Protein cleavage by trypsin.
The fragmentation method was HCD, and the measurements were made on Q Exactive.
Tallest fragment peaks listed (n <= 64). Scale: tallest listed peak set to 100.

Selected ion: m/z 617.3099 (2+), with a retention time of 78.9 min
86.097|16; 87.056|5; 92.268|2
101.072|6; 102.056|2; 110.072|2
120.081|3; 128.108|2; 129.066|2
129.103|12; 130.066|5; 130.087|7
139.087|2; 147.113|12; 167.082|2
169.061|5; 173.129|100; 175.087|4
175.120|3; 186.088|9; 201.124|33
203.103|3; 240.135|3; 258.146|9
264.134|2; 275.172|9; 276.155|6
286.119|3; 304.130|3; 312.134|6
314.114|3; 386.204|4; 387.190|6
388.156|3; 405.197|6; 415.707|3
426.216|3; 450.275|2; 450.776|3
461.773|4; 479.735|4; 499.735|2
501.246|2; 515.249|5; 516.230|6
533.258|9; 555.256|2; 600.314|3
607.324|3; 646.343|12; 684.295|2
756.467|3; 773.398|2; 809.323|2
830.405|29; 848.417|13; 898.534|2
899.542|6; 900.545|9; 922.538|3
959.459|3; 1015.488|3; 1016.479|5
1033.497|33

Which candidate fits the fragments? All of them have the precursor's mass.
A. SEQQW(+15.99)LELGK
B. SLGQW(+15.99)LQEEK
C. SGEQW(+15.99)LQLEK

B, namely SLGQW(+15.99)LQEEK. How many b and y ions does each candidate match? 1 for A, 10 for B and 2 for C.

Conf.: 90%
Fragment matches: 86.097 (imm L/I) | 101.072 (imm Q) | 102.056 (imm E) | 129.103 (y1-H2O) | 130.087 (y1-NH3) | 147.113 (y1) | 173.129 (a2) | 186.088 (internal GQ) | 201.124 (b2) | 240.135 (b3-H2O) | 258.146 (b3) | 276.155 (y2) | 386.204 (b4) | 387.190 (y3-H2O) | 405.197 (y3) | 415.707 (y6-H2O++) | 479.735 (y7-H2O++) | 501.246 (internal LGQW(+15.99)) | 515.249 (y4-H2O) | 516.230 (y4-NH3) | 533.258 (y4) | 646.343 (y5) | 830.405 (y6-H2O) | 848.417 (y6) | 1015.488 (y8-H2O) | 1016.479 (y8-NH3) | 1033.497 (y8)